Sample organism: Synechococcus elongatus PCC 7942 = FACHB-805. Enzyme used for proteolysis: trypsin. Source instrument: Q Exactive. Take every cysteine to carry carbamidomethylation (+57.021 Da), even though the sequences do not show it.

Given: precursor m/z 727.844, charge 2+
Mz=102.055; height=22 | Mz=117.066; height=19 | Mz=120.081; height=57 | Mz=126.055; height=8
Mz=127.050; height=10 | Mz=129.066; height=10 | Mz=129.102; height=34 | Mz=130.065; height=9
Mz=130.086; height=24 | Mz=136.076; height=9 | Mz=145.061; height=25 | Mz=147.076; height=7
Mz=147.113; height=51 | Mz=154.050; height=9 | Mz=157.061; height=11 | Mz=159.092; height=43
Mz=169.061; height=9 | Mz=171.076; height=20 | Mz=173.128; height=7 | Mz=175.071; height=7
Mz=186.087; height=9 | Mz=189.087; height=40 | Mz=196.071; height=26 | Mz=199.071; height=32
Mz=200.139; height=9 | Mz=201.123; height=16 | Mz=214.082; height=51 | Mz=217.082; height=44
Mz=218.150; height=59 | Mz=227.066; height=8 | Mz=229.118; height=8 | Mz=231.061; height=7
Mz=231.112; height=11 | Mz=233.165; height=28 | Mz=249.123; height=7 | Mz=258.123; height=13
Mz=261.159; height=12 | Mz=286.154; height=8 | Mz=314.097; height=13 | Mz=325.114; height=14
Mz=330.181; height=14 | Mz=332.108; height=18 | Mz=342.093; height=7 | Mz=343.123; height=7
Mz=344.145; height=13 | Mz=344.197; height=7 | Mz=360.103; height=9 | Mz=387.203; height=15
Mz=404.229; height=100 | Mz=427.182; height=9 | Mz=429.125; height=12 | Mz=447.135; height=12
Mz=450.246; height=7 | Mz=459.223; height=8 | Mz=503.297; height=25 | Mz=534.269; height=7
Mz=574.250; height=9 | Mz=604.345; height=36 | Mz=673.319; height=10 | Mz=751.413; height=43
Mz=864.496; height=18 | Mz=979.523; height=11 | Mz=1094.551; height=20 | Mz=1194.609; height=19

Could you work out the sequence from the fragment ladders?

The uncharged mass of the precursor at m/z 727.844 (2+) is 1453.673 Da.

The y ions, taken from the C-terminus, build up from water plus a proton (19.018):
y1 147.113: +128.095 = K
y2 218.150: +71.037 = A
y3 404.229: +186.079 = W
y4 503.297: +99.068 = V
y5 604.345: +101.048 = T
y6 751.413: +147.068 = F
y7 864.496: +113.083 = L/I
y8 979.523: +115.027 = D
y9 1094.551: +115.028 = D
Going from the last y ion to the whole peptide (MH+): 360.13 = a gap, not read here

Together the steps give [360.13 Da]DDLFTVWAK, with each open stretch written as its mass. Mass does not tell L from I, so L stands for either.

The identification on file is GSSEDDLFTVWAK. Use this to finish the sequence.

Gap 360.13 -> GSSE (360.128)
Calculated mass 1453.673 Da; observed 1453.673 Da.

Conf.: 99%
What each peak is: 102.055: E immonium, 117.066: a2, 120.081: F immonium, 127.050: b2-18, 129.102: y1-18, 130.086: y1-17, 145.061: b2, 147.076: int. SS-28, 147.113: y1, 157.061: int. SS-18, 159.092: W immonium, 175.071: int. SS, 189.087: int. SE-28, 199.071: int. SE-18, 200.139: y2-18, 201.123: y2-17, 214.082: b3-18, 217.082: int. SE, 218.150: y2, 229.118: int. DL, 231.061: int. DD, 231.112: int. FT-18, 233.165: int. LF-28, 249.123: int. FT, 258.123: int. WA, 261.159: int. LF, 286.154: int. VW, 314.097: int. SED-18, 332.108: int. SED, 342.093: int. EDD-18, 343.123: b4-18, 344.145: int. DDL, 360.103: int. EDD, 387.203: y3-17, 404.229: y3, 447.135: int. SEDD, 503.297: y4, 534.269: int. FTVW, 604.345: y5, 751.413: y6, 864.496: y7, 979.523: y8, 1094.551: y9